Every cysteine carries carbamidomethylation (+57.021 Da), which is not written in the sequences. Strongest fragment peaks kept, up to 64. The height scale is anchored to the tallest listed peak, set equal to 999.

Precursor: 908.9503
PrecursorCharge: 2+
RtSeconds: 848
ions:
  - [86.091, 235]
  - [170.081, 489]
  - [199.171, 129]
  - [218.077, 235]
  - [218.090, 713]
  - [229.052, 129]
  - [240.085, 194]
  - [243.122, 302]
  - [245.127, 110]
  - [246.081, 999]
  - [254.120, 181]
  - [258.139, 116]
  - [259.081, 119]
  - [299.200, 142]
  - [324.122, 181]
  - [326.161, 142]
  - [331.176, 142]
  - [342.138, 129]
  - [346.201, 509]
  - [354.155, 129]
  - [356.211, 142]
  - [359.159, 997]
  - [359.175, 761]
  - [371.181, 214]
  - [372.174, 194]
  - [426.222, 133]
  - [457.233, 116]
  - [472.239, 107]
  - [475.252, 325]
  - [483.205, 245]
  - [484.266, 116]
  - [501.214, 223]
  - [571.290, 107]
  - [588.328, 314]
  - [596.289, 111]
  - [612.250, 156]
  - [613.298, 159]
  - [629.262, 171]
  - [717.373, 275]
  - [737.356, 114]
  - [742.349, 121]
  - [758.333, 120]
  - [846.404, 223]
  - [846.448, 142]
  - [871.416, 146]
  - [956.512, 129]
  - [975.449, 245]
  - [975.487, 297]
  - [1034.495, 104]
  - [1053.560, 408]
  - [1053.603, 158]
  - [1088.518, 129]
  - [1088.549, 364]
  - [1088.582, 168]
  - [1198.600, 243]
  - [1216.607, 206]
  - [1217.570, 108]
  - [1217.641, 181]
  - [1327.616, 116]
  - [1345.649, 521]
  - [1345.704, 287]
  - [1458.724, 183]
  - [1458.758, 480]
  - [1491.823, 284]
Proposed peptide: NMILEQLEEELEAQK (very high, 99%)
Mods: none; Formula: C77H129N19O29S; Calculated mass: 1815.8924 Da; Error: -3.5 ppm; Bond coverage: 9 of 14; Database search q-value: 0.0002; Neutral mass: 1815.886 Da; Residues whose order the peaks leave open: N1-I3, E12-K15
What each peak is: 475.252: y4 | 588.328: y5 | 717.373: y6 | 846.404: y7 | 975.449: y8 | 1088.549: y9 | 1216.607: y10 | 1345.649: y11 | 1458.724: y12 | 359.175: b3 | 457.233: y4-H2O | 1198.600: y10-H2O | 1327.616: y11-H2O | 331.176: a3 | 372.174: int(LEE) | 501.214: int(LEEE)

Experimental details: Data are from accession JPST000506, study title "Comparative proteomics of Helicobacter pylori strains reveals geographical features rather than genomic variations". Conditions of this sample: organism: Helicobacter pylori. Proteolysis was carried out with trypsin.